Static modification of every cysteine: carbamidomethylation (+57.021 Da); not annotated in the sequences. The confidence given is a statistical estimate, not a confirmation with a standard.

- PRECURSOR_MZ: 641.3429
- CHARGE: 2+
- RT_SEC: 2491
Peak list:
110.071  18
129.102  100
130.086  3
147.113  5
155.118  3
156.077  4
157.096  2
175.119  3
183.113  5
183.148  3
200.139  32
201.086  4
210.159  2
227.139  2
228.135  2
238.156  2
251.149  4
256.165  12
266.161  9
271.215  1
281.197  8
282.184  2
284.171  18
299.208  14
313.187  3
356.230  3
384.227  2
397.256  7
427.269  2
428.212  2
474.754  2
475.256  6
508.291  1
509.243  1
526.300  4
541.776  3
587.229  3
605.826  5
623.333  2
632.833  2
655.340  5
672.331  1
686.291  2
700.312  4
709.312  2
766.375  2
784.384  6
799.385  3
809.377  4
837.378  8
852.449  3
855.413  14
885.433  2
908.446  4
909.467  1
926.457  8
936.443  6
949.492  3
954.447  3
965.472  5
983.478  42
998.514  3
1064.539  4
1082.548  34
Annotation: 147.113 [y1 +K], 284.171 [y2 +H], 397.256 [y3 +L], 526.300 [y4 +E], 655.340 [y5 +E], 784.384 [y6 +E], 855.413 [y7 +A], 428.212 [y7²⁺], 926.457 [y8 +A], 983.478 [y9 +G], 1082.548 [y10 +V], 541.776 [y10²⁺], 605.826 [y11²⁺ +K], 200.139 [b2 +AK], 299.208 [b3 +V], 356.230 [b4 +G], 427.269 [b5 +A], 885.433 [b9], 998.514 [b10 +L], 129.102 [y1-H2O], 130.086 [y1-NH3], 266.161 [y2-H2O], 508.291 [y4-H2O], 766.375 [y6-H2O], 908.446 [y8-H2O], 965.472 [y9-H2O], 1064.539 [y10-H2O], 183.113 [b2-NH3], 281.197 [b3-H2O], 282.184 [b3-NH3], 271.215 [a3], 632.833 [precursor-NH3²⁺], 157.096 [internal VG], 201.086 [internal AE], 228.135 [internal VGA], 251.149 [internal LH], 110.071 [Imm-H]
Sequence: AKVGAAEEELHK [99%]
Mods: none; Formula: C55H92N16O19; Monoisotopic mass: 1280.6725 Da; Bond coverage: 11 of 11; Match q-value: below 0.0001; Protein: Ribosome-binding protein 1 (Rrbp1, Q99PL5); Protein positions: 1357-1368; Stretches of unproven order: none

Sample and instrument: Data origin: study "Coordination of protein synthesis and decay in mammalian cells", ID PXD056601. Sample species: Mus musculus. Digestion of the proteins employed trypsin. Fragmentation by HCD; spectra measured on Orbitrap Exploris 480.